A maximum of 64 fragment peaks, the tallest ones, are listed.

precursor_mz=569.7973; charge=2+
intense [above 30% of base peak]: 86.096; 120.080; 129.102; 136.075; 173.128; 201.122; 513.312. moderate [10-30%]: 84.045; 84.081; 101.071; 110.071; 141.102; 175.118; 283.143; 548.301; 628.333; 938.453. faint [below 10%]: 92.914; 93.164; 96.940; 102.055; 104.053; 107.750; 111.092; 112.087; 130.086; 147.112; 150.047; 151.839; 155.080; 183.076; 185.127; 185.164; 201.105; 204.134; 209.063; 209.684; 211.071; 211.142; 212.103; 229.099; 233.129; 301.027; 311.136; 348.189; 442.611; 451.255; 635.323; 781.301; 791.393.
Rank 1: TVFYDPAVAR - 0.99
Modifications: none; Chemical formula: C53H79N13O15; Calculated mass: 1137.5819 Da; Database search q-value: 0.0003; From protein: Uncharacterized protein (NITMOv2_1981, A0A0K2GBS0); Taxon: Nitrospira moscoviensis; Precursor neutral mass: 1137.580 Da
Peak assignments: 175.12 [y1], 513.31 [y5], 628.33 [y6], 791.39 [y7], 938.45 [y8], 201.12 [b2], 348.19 [b3], 173.13 [a2], 283.14 [int. FY-CO], 311.14 [int. FY], 112.09 [imm R-NH3], 120.08 [imm F], 136.08 [imm Y]

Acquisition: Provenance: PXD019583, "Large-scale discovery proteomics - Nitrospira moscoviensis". The analysed material came from Nitrospira moscoviensis. Conditions of this sample: run type: fraction series; strain: M-1; genome: NZ_CP011801.1; material: cells; medium: NOB mineral salts medium with nitrite; setting: membrane bioreactor, steady state; extract: soluble protein fraction, high pH reversed-phase fractionated; fraction: high pH fraction 4. Proteins were cut into peptides with trypsin. Instrument of acquisition: Q Exactive.